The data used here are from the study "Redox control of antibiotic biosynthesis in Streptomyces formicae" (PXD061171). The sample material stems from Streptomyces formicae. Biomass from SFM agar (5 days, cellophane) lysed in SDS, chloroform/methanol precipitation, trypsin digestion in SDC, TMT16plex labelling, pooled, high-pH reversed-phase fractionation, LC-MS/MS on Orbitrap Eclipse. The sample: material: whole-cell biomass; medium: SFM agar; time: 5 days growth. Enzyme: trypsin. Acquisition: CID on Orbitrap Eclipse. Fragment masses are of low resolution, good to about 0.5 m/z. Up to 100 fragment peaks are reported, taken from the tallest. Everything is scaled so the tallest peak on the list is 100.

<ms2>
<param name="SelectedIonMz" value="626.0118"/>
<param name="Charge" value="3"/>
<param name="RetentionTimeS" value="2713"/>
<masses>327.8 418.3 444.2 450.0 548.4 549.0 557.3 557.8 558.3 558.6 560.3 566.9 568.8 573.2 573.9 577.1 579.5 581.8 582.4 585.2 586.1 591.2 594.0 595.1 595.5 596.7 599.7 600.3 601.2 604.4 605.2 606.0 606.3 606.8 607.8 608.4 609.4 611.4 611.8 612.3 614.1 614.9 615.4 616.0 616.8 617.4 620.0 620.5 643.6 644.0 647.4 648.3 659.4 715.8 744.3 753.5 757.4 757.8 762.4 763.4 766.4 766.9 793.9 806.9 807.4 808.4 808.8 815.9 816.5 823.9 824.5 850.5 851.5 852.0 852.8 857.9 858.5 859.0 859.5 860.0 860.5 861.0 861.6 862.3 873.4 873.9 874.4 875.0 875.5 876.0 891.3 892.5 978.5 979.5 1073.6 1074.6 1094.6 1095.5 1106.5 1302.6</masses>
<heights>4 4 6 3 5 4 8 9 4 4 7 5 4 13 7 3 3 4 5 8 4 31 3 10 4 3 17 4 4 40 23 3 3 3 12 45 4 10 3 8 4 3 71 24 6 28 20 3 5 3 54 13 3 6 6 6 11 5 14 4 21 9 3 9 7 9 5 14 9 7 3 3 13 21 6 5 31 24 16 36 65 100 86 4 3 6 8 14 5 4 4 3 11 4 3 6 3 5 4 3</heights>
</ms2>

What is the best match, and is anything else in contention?
* (tmtpro)-LRPVQSEDSGGTVAR (0.99)

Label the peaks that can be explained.
560.3 y6, 647.4 y7 +S, 762.4 y8 +D, 891.3 y9 +E, 978.5 y10 +S, 1106.5 y11 +Q, 1302.6 y13 +PV, 418.3 b1 +(tmtpro)-L, 557.8 b7++, 615.4 b8++ +D, 766.4 b12++, 815.9 b13++ +V, 851.5 b14++ +A, 757.4 b12-H2O++, 806.9 b13-H2O++, 620.0 prec-H2O+++, 648.3 y7 iso1, 763.4 y8 iso1, 979.5 y10 iso1